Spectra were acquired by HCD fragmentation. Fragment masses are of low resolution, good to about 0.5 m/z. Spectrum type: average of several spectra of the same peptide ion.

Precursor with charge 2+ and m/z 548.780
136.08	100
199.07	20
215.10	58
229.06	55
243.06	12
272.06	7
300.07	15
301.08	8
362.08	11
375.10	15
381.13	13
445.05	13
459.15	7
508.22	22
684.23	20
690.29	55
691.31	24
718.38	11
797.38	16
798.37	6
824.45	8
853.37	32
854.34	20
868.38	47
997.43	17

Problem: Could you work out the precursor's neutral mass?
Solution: Subtract 1.00728 from the m/z and multiply the result by 2: 1095.545 Da.

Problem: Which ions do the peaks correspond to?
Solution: 229.06 = b2 | 868.38 = y8 | 684.23 = y6 | 997.43 = y9 | 797.38 = y7 | 300.07 = b3 | 381.13 = y3 | 272.06 = a3 | 798.37 = y7 isotope

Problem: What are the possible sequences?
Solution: VEALDTSFSK (firm, 99%)

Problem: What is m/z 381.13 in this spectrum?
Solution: The peak at m/z 381.13 is y3: the last 3 residues (FSK), charge 1+.

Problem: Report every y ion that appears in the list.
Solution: y3, y6, y7, y8 and y9.

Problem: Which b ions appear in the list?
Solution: b2 and b3.